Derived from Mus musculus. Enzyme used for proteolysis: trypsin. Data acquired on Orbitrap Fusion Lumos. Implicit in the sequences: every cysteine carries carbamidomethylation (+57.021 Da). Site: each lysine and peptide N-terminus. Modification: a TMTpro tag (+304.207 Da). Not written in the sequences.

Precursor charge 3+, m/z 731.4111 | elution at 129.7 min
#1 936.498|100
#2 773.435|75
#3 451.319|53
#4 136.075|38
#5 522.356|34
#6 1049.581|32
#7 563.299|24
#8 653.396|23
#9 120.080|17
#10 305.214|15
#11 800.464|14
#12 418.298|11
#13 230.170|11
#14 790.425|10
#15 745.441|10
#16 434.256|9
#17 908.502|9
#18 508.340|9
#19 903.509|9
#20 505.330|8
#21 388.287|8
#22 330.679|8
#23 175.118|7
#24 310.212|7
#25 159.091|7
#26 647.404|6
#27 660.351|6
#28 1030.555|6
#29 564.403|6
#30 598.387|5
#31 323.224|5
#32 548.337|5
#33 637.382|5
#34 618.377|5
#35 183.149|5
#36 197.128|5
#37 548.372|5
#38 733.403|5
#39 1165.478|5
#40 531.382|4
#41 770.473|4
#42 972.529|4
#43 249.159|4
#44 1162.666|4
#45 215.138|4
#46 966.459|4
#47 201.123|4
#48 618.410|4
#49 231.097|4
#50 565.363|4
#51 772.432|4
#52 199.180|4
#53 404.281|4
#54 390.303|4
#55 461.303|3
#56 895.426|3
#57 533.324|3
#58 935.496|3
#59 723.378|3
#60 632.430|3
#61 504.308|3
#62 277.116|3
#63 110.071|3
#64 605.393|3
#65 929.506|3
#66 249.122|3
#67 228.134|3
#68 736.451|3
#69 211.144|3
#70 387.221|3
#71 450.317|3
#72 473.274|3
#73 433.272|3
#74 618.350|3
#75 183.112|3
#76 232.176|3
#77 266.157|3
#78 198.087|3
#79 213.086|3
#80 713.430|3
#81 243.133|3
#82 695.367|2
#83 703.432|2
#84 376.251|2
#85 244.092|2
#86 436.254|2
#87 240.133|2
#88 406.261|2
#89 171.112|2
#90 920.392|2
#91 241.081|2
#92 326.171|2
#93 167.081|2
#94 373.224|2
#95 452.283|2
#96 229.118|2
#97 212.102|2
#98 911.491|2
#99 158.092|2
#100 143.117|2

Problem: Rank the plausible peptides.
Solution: EEPIYIITEFMAK (very high, 99%)

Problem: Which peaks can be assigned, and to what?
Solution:
  120.080 imm. F
  136.075 imm. Y
  183.149 int. PI-CO
  197.128 int. IT-H2O
  211.144 int. PI
  213.086 int. TE-H2O
  215.138 int. IT
  231.097 int. TE
  249.122 int. EF-CO
  277.116 int. EF
  305.214 whole tag
  406.261 a1
  434.256 b1
  451.319 y1
  505.330 y2-NH3
  522.356 y2
  563.299 b2
  653.396 y3
  660.351 b3
  745.441 a4
  773.435 b4
  800.464 y4
  908.502 a5
  911.491 y5-H2O
  929.506 y5
  936.498 b5
  1030.555 y6
  1049.581 b6
  1162.666 b7

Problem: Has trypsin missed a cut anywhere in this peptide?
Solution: No.

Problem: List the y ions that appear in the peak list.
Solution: y1, y2, y3, y4, y5 and y6.

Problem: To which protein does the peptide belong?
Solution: Tyrosine-protein kinase Lyn (Lyn, P25911), residues 312 to 324.

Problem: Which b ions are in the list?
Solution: b1, b2, b3, b4, b5, b6 and b7.